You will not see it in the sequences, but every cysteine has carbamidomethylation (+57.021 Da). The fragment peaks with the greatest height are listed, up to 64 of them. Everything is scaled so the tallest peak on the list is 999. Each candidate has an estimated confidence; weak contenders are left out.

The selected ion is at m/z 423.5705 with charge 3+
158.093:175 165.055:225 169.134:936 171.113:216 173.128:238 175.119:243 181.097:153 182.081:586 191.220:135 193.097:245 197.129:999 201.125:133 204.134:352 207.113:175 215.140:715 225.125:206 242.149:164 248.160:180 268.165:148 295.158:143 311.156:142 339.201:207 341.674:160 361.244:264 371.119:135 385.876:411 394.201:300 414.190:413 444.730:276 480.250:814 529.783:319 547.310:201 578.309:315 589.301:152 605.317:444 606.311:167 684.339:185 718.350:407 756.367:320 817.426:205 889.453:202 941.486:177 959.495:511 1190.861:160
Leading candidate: IPVAAVENRDGK
Confidence: 99%
Monoisotopic mass: 1267.6884 Da
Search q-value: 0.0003
From protein: Phosphate-binding protein (pstS, O67815)
Species: Aquifex aeolicus
Labelled peaks: y2 = 204.13; internal-VAA = 242.15; internal-PVA = 268.17; y5++ = 295.16; internal-PVAA = 339.20; y11+++ = 385.88; y8++ = 444.73; y9++ = 480.25; y10++ = 529.78; y11++ = 578.31; y5 = 589.30; y6 = 718.35; y7 = 817.43; y9-H2O = 941.49; y9 = 959.50

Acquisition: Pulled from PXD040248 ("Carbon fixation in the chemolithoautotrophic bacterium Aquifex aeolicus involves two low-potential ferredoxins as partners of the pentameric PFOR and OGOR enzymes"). Taxon: Aquifex aeolicus. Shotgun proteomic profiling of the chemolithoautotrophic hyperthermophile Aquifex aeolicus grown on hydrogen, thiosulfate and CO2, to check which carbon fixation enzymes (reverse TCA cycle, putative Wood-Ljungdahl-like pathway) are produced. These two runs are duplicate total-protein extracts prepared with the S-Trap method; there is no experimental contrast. Conditions of this sample: strain: VF5; material: cells; medium: SME mineral medium with H2/CO2 and thiosulfate; time: late exponential phase; extract: soluble fraction. For digestion, trypsin was used. Instrument: Q Exactive, HCD.